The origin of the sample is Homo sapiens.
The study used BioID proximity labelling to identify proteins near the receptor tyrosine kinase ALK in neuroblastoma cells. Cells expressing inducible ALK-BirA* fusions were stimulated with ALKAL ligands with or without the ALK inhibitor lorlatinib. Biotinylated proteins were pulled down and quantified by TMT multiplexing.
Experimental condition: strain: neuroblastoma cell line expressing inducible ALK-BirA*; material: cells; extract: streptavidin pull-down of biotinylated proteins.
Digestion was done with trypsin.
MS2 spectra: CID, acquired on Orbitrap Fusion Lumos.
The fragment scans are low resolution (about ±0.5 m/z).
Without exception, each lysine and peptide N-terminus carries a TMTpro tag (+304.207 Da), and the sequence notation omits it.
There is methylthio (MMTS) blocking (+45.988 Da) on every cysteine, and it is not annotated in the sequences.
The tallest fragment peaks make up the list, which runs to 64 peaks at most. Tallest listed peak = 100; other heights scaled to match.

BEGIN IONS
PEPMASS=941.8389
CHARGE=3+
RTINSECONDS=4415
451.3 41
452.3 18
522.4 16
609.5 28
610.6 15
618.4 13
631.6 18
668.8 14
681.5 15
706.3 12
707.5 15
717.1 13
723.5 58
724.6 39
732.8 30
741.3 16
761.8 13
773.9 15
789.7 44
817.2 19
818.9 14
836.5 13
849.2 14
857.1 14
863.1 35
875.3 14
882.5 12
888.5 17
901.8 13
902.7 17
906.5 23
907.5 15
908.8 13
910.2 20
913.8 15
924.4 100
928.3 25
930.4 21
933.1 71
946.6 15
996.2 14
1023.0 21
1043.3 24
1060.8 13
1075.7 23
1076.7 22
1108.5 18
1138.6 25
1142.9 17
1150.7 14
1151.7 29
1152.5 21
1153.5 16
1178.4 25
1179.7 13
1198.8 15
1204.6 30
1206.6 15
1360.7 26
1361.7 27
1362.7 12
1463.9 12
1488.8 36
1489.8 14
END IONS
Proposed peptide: AELQSIEEGVQGQQDALNSAK
Est. probability: 0.99
Competing matches: none in contention
Calculated mass: 2822.4907 Da | Mass error: +1.5 ppm | Intensity explained: 32% | Stretches of unproven order: A1-L3, Q4-S5, G9-V10, G12-Q13, D15-A16
Fragment matches: 451.3 y1, 522.4 y2, 609.5 y3, 610.6 y3 M+1, 618.4 b3, 723.5 y4, 836.5 y5, 875.3 y14²⁺, 901.8 b14²⁺, 946.6 b6, 996.2 y16²⁺, 1075.7 b7, 1150.7 y8, 1178.4 b20-H2O²⁺, 1204.6 b8, 1360.7 b10, 1361.7 b10 M+1, 1463.9 y11, 1488.8 b11, 1489.8 b11 M+1